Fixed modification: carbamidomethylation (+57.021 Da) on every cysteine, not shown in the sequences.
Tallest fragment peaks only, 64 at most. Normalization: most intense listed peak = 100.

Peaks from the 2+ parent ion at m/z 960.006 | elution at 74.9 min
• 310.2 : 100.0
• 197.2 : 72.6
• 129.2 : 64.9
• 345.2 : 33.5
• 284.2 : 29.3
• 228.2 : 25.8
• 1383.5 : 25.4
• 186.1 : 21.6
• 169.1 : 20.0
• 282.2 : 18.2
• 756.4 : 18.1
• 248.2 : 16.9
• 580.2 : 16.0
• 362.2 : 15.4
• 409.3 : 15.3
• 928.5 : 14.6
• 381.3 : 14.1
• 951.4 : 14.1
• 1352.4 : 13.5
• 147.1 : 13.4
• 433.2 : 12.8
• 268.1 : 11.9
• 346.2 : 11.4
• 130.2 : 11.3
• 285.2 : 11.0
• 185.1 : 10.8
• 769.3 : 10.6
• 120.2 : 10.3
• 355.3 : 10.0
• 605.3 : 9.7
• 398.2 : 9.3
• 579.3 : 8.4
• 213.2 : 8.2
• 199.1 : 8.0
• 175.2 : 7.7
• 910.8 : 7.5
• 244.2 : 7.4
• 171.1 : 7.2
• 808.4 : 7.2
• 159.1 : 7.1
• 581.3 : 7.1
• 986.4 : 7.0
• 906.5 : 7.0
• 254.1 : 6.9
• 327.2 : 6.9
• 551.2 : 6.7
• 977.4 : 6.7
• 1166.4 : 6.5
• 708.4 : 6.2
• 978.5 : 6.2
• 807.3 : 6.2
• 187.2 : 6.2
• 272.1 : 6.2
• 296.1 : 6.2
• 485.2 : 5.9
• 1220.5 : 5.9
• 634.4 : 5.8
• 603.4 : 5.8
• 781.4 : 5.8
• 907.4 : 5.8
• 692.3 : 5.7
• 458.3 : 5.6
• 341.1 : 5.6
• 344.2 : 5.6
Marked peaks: 147.1 (y(1) +K), 248.2 (y(2) +T), 345.2 (y(3) +P), 579.3 (y(5) +SF), 708.4 (y(6) +E), 807.3 (y(7) +V), 906.5 (y(8) +V), 977.4 (y(9) +A), 910.8 (y(16)++), 228.2 (b(2) +VK), 458.3 (b(4) +DD), 129.2 (y(1)-H2O), 327.2 (y(3)-H2O), 120.2 (immonium F)
Possible sequences:
#1 VKDDLQ[Deamidated]ELAVVESFPTK	0.65
#2 something unlisted	0.35

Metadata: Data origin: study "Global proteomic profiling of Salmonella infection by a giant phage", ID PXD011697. Derived from Salmonella phage SPN3US. The sample: material: cells; medium: M9CA medium with glucose. Enzyme used for proteolysis: trypsin. MS used: Orbitrap Fusion Lumos. Fragment tolerance: 0.5 m/z.